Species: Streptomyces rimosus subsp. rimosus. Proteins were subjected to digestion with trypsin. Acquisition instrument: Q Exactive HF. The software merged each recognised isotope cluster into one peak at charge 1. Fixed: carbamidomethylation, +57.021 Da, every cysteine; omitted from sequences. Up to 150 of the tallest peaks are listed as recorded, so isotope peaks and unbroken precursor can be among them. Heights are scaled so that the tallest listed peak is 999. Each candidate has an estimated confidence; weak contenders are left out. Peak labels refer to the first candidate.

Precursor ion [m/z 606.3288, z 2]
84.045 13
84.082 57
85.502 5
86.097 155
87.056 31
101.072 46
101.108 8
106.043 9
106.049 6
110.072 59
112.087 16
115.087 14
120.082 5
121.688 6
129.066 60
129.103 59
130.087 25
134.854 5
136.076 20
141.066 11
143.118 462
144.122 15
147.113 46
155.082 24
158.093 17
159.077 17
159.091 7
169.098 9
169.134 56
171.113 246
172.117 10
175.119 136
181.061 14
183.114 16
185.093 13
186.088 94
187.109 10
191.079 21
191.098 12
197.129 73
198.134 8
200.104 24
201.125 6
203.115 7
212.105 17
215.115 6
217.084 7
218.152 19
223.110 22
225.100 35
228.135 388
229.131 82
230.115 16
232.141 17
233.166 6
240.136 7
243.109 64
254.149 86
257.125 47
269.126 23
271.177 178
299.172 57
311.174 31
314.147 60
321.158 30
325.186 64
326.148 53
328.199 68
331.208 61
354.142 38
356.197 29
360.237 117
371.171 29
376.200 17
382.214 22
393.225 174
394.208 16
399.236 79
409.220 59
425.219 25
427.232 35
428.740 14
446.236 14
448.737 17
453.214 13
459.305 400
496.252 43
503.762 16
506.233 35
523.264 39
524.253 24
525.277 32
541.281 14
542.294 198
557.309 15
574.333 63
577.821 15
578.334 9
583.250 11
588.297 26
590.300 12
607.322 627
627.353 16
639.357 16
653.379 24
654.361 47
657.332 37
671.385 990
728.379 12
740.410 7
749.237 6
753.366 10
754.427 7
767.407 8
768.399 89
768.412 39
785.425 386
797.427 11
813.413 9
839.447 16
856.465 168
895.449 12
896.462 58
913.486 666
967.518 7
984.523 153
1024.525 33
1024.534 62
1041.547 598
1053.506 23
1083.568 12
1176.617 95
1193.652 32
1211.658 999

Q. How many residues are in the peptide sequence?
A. 13 amino acid residues.

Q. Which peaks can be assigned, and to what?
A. 147.11 -> y(1), 360.24 -> y(3), 459.31 -> y(4), 574.33 -> y(5), 671.39 -> y(6), 785.43 -> y(7), 856.47 -> y(8), 428.74 -> y(8)^2+, 913.49 -> y(9), 984.52 -> y(10), 1041.55 -> y(11), 577.82 -> y(12)^2+, 171.11 -> b(2), 228.14 -> b(3), 299.17 -> b(4), 356.20 -> b(5), 427.23 -> b(6), 129.10 -> y(1)-H2O, 130.09 -> y(1)-NH3, 557.31 -> y(5)-NH3, 653.38 -> y(6)-H2O, 654.36 -> y(6)-NH3, 768.40 -> y(7)-NH3, 839.45 -> y(8)-NH3, 896.46 -> y(9)-NH3, 448.74 -> y(9)-NH3^2+, 1024.53 -> y(11)-NH3, 409.22 -> b(6)-H2O, 523.26 -> b(7)-H2O, 524.25 -> b(7)-NH3, 143.12 -> a(2), 271.18 -> a(4), 328.20 -> a(5), 399.24 -> a(6), 1211.66 -> prec, 101.07 -> internal-GA-CO, 129.07 -> internal-GA, 158.09 -> internal-AN-CO, 186.09 -> internal-AN, 200.10 -> internal-AGA, 212.11 -> internal-NP, 243.11 -> internal-GAN, 257.13 -> internal-GAGA, 314.15 -> internal-AGAN, 525.28 -> internal-PDVGR, 84.08 -> K-NH3 immonium, 86.10 -> L/I immonium, 87.06 -> N immonium, 101.11 -> K immonium, 112.09 -> R-NH3 immonium, 144.12 -> a(2) iso1, 172.12 -> b(2) iso1

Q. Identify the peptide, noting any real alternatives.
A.
1. GLGAGANPDVGRK [0.99]

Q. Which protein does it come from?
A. Cell division protein FtsZ (ftsZ, A0ABY3Z883), residues 65 to 77.

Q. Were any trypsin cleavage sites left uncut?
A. Cleavage was missed after R12, for a total of 1.

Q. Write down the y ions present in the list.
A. y1, y3, y4, y5, y6, y7, y8, y9, y10, y11 and y12.

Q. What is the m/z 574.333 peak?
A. Ion: y(5). m/z: 574.333. Corresponds to the last 5 residues (DVGRK), charge 1+.